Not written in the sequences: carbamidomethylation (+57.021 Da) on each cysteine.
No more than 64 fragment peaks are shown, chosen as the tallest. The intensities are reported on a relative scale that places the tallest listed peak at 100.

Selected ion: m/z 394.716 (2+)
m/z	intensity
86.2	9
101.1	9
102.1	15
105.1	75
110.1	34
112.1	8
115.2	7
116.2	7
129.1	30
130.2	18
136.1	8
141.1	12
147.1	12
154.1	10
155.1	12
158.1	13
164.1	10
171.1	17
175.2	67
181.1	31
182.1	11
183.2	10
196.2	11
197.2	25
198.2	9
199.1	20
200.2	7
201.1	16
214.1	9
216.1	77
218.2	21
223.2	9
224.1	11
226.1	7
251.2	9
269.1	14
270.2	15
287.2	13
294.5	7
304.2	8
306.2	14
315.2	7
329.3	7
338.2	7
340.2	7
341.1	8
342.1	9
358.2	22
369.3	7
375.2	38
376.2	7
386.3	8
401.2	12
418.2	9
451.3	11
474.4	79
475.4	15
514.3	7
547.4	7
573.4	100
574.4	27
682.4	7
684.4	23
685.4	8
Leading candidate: SQVVAER
Estimated probability: 98%
Elemental formula: C32H57N11O12
Protein: Coronin-6 (Coro6, Q920M5)
Position in protein: 207-213
Protein's organism: Mus musculus
Neutral mass: 787.417 Da
Fragment annotation: {"175.2": "y1", "304.2": "y2", "375.2": "y3", "474.4": "y4", "573.4": "y5", "216.1": "b2", "315.2": "b3", "158.1": "y1-NH3", "358.2": "y3-NH3", "684.4": "y6-NH3", "199.1": "b2-NH3", "287.2": "a3 or y2-NH3", "376.2": "y3 isotope", "475.4": "y4 isotope", "574.4": "y5 isotope", "685.4": "y6-NH3 isotope"}

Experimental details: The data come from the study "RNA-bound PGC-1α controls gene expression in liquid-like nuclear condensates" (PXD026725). organism=Mus musculus. enzyme=trypsin. The fragment scans are low resolution (about ±0.5 m/z).